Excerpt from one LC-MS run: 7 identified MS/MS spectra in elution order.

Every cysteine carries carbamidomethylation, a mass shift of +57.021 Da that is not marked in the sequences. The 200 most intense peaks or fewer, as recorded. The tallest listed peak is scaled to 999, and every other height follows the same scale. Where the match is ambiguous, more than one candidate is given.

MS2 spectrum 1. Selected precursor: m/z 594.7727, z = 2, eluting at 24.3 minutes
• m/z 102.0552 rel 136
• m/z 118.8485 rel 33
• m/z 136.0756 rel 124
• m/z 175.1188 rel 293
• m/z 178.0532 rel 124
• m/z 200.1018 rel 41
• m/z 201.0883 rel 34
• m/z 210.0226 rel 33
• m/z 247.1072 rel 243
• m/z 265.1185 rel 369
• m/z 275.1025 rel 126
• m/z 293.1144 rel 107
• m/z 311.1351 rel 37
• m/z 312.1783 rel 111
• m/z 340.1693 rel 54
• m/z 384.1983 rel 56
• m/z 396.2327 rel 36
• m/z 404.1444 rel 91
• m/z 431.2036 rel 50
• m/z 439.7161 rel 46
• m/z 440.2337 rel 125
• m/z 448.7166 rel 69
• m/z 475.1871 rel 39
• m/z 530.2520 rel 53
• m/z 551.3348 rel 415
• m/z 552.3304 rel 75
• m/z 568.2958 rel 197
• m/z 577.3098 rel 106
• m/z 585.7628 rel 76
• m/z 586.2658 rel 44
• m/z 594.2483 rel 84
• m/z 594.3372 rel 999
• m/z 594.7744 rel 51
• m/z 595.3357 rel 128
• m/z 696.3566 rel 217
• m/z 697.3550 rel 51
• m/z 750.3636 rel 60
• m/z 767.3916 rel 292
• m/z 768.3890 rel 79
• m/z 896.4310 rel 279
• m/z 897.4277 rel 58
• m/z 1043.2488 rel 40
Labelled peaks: {"175.1188": "y1", "312.1783": "y2", "440.2337": "y3", "568.2958": "y4", "696.3566": "y5", "767.3916": "y6", "384.1983": "y6^2+", "896.4310": "y7", "448.7166": "y7^2+", "530.2520": "y8^2+", "293.1144": "b2", "340.1693": "y5-NH3^2+", "750.3636": "y6-NH3", "439.7161": "y7-H2O^2+", "275.1025": "b2-H2O", "404.1444": "b3-H2O", "475.1871": "b4-H2O", "102.0552": "a1", "265.1185": "a2", "585.7628": "precursor-H2O^2+", "594.7744": "precursor^2+", "200.1018": "internal-AQ", "201.0883": "internal-EA", "136.0756": "imm Y", "586.2658": "precursor-H2O^2+ isotope", "697.3550": "y5 isotope", "768.3890": "y6 isotope", "897.4277": "y7 isotope"}
Likeliest peptide: EYEAQQQHR
Match confidence: 0.99
Not ruled out: nothing close
Backbone bonds with an ion: 8 of 8
Observed mass: 1187.531 Da
Residues whose order the peaks leave open: none

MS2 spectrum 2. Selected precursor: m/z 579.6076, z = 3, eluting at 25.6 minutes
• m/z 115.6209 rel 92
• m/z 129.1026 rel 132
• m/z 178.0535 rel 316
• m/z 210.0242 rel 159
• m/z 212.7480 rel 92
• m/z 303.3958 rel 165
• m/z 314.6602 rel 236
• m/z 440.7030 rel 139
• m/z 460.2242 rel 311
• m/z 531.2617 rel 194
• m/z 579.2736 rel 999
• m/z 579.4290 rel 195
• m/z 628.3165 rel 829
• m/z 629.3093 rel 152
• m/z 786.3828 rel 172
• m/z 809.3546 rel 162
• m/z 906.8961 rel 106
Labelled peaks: {"460.2242": "y6", "531.2617": "y7", "628.3165": "y8", "314.6602": "y8^2+", "786.3828": "y10", "809.3546": "b9", "440.7030": "b10^2+"}
Likeliest peptide: GGSEHAAAQAASAPAGGGGGR
Match confidence: 0.90
Not ruled out: nothing close
Backbone bonds with an ion: 6 of 20
Observed mass: 1735.801 Da
Residues whose order the peaks leave open: G1-Q9, S12-A13, G16-R21

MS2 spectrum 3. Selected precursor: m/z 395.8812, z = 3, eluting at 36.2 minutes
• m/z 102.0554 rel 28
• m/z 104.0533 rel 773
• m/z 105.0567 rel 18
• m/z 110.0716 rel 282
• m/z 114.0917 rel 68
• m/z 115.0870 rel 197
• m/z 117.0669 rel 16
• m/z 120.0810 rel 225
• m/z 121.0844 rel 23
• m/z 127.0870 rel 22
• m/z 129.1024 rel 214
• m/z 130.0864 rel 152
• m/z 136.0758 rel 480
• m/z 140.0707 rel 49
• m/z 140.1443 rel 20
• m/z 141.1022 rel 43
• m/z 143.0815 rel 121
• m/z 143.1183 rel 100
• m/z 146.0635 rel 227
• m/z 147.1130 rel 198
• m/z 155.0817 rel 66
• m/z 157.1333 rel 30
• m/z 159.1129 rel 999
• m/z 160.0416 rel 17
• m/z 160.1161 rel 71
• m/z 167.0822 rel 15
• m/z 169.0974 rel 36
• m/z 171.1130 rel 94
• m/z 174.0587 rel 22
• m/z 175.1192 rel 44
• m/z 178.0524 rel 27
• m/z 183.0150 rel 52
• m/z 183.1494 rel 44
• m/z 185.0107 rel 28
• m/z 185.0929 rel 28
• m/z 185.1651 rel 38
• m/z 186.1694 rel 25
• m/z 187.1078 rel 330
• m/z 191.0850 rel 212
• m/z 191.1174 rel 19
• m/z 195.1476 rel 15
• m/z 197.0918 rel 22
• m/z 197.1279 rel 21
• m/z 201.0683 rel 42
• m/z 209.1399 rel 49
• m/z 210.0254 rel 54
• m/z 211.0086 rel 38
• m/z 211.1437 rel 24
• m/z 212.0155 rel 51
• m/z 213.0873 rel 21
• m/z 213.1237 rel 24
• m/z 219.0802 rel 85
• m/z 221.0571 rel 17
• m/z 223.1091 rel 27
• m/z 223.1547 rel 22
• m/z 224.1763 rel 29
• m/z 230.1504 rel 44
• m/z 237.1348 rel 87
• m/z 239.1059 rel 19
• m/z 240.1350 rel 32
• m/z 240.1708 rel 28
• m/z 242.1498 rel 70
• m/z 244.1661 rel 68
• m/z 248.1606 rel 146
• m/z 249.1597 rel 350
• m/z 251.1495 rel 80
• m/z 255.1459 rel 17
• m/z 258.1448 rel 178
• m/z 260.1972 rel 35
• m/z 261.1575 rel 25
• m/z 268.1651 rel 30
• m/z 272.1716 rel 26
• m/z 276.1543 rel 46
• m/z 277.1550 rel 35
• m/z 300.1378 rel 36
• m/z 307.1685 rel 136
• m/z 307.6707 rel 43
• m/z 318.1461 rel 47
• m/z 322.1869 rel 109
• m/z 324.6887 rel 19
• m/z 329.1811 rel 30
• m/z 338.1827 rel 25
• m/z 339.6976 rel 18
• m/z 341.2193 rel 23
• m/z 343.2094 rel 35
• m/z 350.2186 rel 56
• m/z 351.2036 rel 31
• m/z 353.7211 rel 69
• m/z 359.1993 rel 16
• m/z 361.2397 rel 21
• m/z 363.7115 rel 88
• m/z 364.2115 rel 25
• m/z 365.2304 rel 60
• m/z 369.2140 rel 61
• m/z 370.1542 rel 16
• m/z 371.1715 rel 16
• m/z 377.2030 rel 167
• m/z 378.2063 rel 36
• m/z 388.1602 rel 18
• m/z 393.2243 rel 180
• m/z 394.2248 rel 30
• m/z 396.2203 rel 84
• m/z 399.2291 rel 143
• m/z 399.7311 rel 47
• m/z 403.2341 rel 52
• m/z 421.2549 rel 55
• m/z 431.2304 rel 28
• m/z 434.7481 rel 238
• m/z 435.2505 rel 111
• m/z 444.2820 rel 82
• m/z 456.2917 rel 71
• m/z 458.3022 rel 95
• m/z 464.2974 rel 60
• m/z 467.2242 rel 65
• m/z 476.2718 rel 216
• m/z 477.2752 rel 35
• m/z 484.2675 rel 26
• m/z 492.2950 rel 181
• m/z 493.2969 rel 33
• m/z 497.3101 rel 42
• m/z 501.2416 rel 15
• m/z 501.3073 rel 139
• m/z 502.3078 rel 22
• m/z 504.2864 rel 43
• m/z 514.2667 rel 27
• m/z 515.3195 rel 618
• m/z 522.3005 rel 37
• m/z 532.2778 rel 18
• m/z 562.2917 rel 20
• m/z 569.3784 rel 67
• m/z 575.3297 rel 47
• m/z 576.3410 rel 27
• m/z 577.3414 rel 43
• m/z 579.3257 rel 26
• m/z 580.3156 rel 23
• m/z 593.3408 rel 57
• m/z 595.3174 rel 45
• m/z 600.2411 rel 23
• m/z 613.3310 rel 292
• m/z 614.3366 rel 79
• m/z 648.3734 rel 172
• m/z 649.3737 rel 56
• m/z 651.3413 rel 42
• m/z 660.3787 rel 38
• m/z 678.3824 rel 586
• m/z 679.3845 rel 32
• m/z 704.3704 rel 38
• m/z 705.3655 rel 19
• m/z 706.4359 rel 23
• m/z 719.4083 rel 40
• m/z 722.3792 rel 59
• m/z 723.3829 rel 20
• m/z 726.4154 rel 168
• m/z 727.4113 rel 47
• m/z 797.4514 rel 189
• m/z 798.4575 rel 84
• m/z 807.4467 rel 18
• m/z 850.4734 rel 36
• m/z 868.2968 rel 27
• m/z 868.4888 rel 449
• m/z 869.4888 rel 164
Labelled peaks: {"147.1130": "y1", "276.1543": "y2", "377.2030": "y3", "476.2718": "y4", "613.3310": "y5", "307.1685": "y5^2+", "726.4154": "y6", "363.7115": "y6^2+", "797.4514": "y7", "399.2291": "y7^2+", "868.4888": "y8", "434.7481": "y8^2+", "219.0802": "b2", "318.1461": "b3", "129.1024": "y1-H2O", "130.0864": "y1-NH3", "258.1448": "y2-H2O", "595.3174": "y5-H2O", "850.4734": "y8-H2O", "201.0683": "b2-H2O", "300.1378": "b3-H2O", "371.1715": "b4-H2O", "191.0850": "a2", "242.1498": "internal-VAA", "322.1869": "internal-ALH", "329.1811": "internal-SVAA", "338.1827": "internal-HVT", "350.2186": "internal-LHV", "393.2243": "internal-AALH", "421.2549": "internal-ALHV", "467.2242": "internal-HVTE", "102.0554": "imm E", "104.0533": "imm M", "110.0716": "imm H", "105.0567": "imm M isotope", "307.6707": "y5^2+ isotope", "364.2115": "y6^2+ isotope", "378.2063": "y3 isotope", "394.2248": "internal-AALH isotope", "399.7311": "y7^2+ isotope", "435.2505": "y8^2+ isotope", "477.2752": "y4 isotope", "614.3366": "y5 isotope", "798.4575": "y7 isotope", "869.4888": "y8 isotope"}
Likeliest peptide: MSVAALHVTEK
Match confidence: 0.99
Not ruled out: nothing close
Backbone bonds with an ion: 9 of 10
Observed mass: 1184.622 Da
Residues whose order the peaks leave open: M1-S2

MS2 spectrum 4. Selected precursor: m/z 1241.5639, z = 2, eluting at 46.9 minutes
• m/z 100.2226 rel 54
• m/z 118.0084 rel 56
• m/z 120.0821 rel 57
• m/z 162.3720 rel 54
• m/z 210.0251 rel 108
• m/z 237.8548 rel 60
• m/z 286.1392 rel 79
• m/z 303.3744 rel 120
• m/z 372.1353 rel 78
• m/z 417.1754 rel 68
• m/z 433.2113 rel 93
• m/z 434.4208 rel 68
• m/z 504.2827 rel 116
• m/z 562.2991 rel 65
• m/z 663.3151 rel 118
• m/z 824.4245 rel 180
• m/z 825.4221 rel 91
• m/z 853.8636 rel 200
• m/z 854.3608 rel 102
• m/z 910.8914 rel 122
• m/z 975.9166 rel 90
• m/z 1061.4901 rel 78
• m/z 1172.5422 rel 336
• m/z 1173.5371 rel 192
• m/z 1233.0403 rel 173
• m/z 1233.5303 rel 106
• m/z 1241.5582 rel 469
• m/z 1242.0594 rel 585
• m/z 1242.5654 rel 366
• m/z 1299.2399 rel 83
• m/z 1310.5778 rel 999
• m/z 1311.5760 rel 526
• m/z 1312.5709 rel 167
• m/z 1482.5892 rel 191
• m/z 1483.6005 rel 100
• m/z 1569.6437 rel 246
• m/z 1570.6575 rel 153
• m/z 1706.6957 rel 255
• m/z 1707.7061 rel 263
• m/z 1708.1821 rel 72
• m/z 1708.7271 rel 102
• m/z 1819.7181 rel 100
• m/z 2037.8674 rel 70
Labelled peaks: {"562.2991": "y5", "824.4245": "y7", "1310.5778": "y11", "1569.6437": "y14", "1706.6957": "y15", "853.8636": "y15^2+", "975.9166": "y17^2+", "663.3151": "b6", "1172.5422": "b11", "1233.0403": "precursor-NH3^2+", "1241.5582": "precursor^2+", "286.1392": "internal-DGL", "372.1353": "internal-PCN", "120.0821": "imm F", "825.4221": "y7 isotope", "854.3608": "y15^2+ isotope", "1173.5371": "b11 isotope", "1242.0594": "precursor^2+ isotope", "1242.5654": "precursor^2+ 2nd isotope", "1311.5760": "y11 isotope", "1312.5709": "y11 2nd isotope", "1570.6575": "y14 isotope", "1707.7061": "y15 isotope"}
Likeliest peptide: FVDGLMIHSGDPCNDYVNTATR
Match confidence: 0.90
Not ruled out: nothing close
Backbone bonds with an ion: 7 of 21
Observed mass: 2481.113 Da
Residues whose order the peaks leave open: F1-L5, S9-D11, P12-D15, Y16-V17, N18-R22

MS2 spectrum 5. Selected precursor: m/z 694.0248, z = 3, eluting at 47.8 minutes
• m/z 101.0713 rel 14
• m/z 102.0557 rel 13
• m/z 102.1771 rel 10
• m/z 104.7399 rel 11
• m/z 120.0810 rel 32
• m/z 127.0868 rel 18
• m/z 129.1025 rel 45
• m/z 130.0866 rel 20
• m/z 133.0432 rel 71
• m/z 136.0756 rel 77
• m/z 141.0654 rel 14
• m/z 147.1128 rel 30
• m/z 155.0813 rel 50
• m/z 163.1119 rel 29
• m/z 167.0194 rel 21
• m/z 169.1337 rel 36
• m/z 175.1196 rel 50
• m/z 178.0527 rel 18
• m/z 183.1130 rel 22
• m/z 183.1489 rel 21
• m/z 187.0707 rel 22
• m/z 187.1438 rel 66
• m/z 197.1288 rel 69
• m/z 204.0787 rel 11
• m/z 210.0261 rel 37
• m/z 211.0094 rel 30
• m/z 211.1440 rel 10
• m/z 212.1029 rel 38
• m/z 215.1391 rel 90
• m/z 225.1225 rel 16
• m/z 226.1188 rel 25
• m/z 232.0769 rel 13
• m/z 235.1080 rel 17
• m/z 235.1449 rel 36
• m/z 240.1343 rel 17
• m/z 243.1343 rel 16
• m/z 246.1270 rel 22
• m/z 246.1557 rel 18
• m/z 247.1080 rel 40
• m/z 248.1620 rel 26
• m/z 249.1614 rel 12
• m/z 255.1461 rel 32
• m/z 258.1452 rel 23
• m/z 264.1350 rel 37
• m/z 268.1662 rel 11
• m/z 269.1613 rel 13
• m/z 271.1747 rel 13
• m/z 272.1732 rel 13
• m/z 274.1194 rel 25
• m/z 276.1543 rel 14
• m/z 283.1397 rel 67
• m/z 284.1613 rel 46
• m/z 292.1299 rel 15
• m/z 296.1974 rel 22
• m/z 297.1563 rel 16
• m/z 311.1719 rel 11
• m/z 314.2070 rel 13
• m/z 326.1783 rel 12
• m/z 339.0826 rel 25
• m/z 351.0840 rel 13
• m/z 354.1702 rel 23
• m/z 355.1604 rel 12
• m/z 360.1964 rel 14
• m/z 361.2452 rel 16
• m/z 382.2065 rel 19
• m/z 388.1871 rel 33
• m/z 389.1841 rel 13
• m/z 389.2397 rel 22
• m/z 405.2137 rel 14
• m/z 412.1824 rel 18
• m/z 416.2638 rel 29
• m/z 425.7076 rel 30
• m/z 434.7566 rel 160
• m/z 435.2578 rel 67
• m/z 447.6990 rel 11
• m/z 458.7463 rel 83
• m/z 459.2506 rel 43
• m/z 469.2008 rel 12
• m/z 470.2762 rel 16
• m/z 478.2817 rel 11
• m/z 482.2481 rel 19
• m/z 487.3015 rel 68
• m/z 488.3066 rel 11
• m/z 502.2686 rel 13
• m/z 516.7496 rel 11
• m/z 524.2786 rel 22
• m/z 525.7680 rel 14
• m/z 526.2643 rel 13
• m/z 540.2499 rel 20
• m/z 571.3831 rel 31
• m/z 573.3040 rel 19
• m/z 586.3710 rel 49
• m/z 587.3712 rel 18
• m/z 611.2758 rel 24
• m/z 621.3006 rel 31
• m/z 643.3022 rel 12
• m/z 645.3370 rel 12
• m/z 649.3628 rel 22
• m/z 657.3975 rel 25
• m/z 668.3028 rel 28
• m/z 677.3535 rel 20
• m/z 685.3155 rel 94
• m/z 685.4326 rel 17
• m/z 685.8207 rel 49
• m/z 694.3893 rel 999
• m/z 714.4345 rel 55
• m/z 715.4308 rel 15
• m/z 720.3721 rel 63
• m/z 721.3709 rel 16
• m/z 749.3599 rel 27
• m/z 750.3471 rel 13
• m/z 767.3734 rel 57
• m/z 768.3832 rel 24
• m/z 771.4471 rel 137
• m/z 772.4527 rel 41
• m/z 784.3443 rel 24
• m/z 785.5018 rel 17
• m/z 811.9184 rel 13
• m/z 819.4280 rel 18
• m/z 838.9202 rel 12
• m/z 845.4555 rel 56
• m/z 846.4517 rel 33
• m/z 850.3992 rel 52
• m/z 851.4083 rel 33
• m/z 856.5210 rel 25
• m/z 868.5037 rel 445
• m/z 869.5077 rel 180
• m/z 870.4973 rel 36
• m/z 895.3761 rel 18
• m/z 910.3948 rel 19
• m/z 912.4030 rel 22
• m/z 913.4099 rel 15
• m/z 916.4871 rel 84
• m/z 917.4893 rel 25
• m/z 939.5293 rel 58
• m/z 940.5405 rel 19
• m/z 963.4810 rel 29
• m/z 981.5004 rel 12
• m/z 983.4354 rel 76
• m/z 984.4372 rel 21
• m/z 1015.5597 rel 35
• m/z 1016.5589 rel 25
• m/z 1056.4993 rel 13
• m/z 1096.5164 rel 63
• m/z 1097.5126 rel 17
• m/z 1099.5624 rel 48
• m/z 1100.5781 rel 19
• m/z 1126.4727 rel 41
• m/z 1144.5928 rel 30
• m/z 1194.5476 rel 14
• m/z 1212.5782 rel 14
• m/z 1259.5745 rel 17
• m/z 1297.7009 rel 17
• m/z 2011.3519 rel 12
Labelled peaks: {"175.1196": "y1", "246.1557": "y2", "416.2638": "y4", "487.3015": "y5", "586.3710": "y6", "657.3975": "y7", "714.4345": "y8", "771.4471": "y9", "868.5037": "y10", "434.7566": "y10^2+", "939.5293": "y11", "470.2762": "y11^2+", "1099.5624": "y12", "963.4810": "y22^2+", "155.0813": "b2", "226.1188": "b3", "297.1563": "b4", "412.1824": "b5", "469.2008": "b6", "540.2499": "b7", "611.2758": "b8", "668.3028": "b9", "767.3734": "b10", "981.5004": "b12", "1212.5782": "b14", "749.3599": "b10-H2O", "850.3992": "b11-H2O", "1194.5476": "b14-H2O", "127.0868": "a2", "269.1613": "a4", "212.1029": "internal-PGG", "240.1343": "internal-PAA", "258.1452": "internal-GVT", "283.1397": "internal-APGG", "296.1974": "internal-VTL-H2O", "314.2070": "internal-VTL", "355.1604": "internal-PAAD", "382.2065": "internal-PGGAV", "133.0432": "imm C(cam)", "435.2578": "y10^2+ isotope", "488.3066": "y5 isotope", "587.3712": "y6 isotope", "768.3832": "b10 isotope", "772.4527": "y9 isotope", "851.4083": "b11-H2O isotope", "869.5077": "y10 isotope", "940.5405": "y11 isotope"}
Likeliest peptide: GPAADGAAGVTLCAPGGAVAAVAR
Match confidence: 0.99
Not ruled out: nothing close
Backbone bonds with an ion: 20 of 23
Observed mass: 2079.053 Da
Residues whose order the peaks leave open: G1-P2, T11-L12, A21-V22
Further peaks fit a co-eluting peptide: ELEGICNPIITK (2+), giving y1 147.1128, b2 243.1343, y2 248.1620, y3 361.2452, y5 571.3831, y7 845.4555, b8 913.4099, y9 1015.5597

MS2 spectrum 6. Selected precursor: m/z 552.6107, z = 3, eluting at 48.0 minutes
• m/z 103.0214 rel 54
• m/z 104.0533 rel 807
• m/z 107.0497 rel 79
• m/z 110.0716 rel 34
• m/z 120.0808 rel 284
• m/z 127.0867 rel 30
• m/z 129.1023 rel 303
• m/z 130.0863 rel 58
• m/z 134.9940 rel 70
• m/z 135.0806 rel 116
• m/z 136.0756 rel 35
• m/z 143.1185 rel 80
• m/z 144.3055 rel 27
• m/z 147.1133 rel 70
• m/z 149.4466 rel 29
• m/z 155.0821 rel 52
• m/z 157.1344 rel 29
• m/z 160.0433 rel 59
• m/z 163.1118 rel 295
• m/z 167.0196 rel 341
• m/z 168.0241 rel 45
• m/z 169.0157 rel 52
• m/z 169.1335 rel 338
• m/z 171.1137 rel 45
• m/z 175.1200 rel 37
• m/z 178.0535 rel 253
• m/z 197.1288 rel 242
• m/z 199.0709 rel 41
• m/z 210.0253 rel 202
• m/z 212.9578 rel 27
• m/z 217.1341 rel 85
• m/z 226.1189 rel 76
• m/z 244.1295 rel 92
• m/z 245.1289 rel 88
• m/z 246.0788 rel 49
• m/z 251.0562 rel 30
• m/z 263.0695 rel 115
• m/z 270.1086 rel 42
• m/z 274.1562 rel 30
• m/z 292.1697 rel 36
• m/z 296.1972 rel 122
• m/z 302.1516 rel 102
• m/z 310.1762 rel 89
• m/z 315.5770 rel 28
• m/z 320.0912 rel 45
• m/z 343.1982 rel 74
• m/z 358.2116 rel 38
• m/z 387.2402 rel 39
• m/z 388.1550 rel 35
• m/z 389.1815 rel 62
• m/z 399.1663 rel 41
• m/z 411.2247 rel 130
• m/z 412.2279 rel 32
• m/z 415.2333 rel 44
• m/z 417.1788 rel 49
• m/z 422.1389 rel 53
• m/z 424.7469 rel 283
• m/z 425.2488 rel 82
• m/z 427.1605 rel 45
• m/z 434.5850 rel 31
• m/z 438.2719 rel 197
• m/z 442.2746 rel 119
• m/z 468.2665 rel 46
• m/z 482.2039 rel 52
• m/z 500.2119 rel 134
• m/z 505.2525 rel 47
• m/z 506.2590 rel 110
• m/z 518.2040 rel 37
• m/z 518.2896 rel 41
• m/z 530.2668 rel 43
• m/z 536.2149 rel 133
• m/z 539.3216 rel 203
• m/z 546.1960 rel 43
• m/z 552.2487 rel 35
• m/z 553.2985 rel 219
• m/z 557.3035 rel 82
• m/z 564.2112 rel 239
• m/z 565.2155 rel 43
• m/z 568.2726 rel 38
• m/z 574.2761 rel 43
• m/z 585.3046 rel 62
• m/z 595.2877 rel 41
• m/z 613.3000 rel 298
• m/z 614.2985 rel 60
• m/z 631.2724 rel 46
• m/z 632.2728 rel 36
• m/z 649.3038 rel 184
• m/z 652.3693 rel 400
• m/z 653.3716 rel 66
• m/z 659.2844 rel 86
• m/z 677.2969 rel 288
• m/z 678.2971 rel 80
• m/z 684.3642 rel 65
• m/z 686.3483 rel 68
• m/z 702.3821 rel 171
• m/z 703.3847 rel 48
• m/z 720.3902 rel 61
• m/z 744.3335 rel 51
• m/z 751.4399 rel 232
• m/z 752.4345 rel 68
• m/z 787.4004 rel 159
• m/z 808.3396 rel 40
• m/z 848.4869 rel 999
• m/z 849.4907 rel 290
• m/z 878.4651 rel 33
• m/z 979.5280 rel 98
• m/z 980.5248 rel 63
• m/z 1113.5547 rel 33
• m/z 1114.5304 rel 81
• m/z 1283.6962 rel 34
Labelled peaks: {"147.1133": "y1", "310.1762": "y2", "438.2719": "y3", "652.3693": "y5", "751.4399": "y6", "848.4869": "y7", "424.7469": "y7^2+", "979.5280": "y8", "263.0695": "b2", "320.0912": "b3", "564.2112": "b5", "677.2969": "b6", "808.3396": "b7", "129.1023": "y1-H2O", "130.0863": "y1-NH3", "199.0709": "b2-CH4SO", "500.2119": "b5-CH4SO", "613.3000": "b6-CH4SO", "659.2844": "b6-H2O", "744.3335": "b7-CH4SO", "536.2149": "a5", "649.3038": "a6", "270.1086": "internal-DGP", "296.1972": "internal-PVV", "302.1516": "internal-GPF", "343.1982": "internal-VDK", "358.2116": "internal-PFI", "411.2247": "internal-PVVD", "415.2333": "internal-GPFI", "417.1788": "internal-DGPF", "506.2590": "internal-VDKY", "539.3216": "internal-PVVDK", "702.3821": "internal-PVVDKY", "104.0533": "imm M", "120.0808": "imm F", "136.0756": "imm Y", "412.2279": "internal-PVVD isotope", "425.2488": "y7^2+ isotope", "565.2155": "b5 isotope", "614.2985": "b6-CH4SO isotope", "653.3716": "y5 isotope", "678.2971": "b6 isotope", "703.3847": "internal-PVVDKY isotope", "849.4907": "y7 isotope", "980.5248": "y8 isotope"}
Likeliest peptide: M[+15.9949]DGPFIMPVVDKYK
Match confidence: 0.99
Not ruled out: nothing close
Backbone bonds with an ion: 10 of 13
Observed mass: 1654.810 Da
Residues whose order the peaks leave open: M1-D2, P4-F5, V10-D11

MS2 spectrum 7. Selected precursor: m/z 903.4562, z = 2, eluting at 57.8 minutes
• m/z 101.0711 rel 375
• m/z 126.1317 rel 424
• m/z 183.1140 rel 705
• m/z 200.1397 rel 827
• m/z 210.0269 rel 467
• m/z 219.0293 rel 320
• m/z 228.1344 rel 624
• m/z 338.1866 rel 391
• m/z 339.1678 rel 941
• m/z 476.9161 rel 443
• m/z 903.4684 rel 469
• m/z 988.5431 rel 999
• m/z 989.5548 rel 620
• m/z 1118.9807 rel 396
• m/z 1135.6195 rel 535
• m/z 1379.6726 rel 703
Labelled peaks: {"988.5431": "y9", "1135.6195": "y10", "1379.6726": "y12", "228.1344": "b2", "338.1866": "b3-H2O", "339.1678": "b3-NH3", "101.0711": "a1", "200.1397": "a2", "989.5548": "y9 isotope"}
Likeliest peptide: QVQADEFPNIEAFVAK
Match confidence: 0.90
Not ruled out: nothing close
Backbone bonds with an ion: 4 of 15
Observed mass: 1804.898 Da
Residues whose order the peaks leave open: Q1-V2, Q3-A4, D5-E6, P8-K16

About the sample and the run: Digested with trypsin. Instrument: Q Exactive; fragmentation: HCD.